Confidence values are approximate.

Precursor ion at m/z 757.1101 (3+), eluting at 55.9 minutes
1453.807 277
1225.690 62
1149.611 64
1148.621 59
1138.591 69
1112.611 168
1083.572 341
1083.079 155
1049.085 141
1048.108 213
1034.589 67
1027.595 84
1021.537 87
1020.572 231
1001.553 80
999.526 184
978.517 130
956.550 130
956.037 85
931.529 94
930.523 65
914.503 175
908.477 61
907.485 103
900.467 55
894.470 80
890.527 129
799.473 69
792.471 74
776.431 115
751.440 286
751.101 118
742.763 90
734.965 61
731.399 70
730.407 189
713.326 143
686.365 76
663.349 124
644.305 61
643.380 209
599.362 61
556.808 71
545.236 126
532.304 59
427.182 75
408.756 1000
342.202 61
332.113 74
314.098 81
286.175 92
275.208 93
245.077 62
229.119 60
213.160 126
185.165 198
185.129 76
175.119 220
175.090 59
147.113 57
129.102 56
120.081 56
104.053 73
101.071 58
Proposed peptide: LVEMGRDVVILLDSLTRLAR - secure, 99%
Calculated monoisotopic mass: 2268.2988 Da
Precursor mass error: +4.3 ppm
Intensity explained: 54%
Bond coverage: 12 of 19
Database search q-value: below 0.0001
From protein: Transcription termination factor Rho (rho, B2UR37)
Protein positions: 310-329
Taxon: Akkermansia muciniphila
Neutral mass: 2268.308 Da
Stretches of unproven order: L1-V2, M4-R6, S14-R17, L18-A19
Ion assignments: 175.119 [y1] | 408.756 [y7 2+] | 931.529 [y8] | 734.965 [y13 2+] | 792.471 [y14 2+] | 213.160 [b2] | 342.202 [b3] | 686.365 [b6] | 900.467 [b8] | 999.526 [b9] | 1112.611 [b10] | 556.808 [b10 2+] | 1225.690 [b11] | 1453.807 [b13] | 956.037 [b17 2+] | 1048.108 [b19 2+] | 599.362 [y5-NH3] | 799.473 [y7-NH3] | 914.503 [y8-NH3] | 1027.595 [y9-NH3] | 890.527 [y16-NH3 2+] | 1020.572 [y18-NH3 2+] | 185.165 [a2] | 751.101 [prec-H2O 3+] | 751.440 [prec-NH3 3+] | 229.119 [int. VE] | 104.053 [imm. M]
Probable second peptide in the scan: AITPVPGGVGPMTIAMLMANTVK, 3+, precursor 757.08. Ions: 147.113 [y1] | 185.129 [b2] | 286.175 [b3] | 532.304 [y5] | 663.349 [y6] | 776.431 [y7] | 978.517 [y9]

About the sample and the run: In terms of species, the sample is from Akkermansia muciniphila ATCC BAA-835. Sample details: strain: MucT (ATCC BAA-835); material: cells; medium: basal medium; treatment: vehicle control; time: 21 h. The proteins had been digested by trypsin. Precursors were fragmented using HCD; instrument: Orbitrap Exploris 480.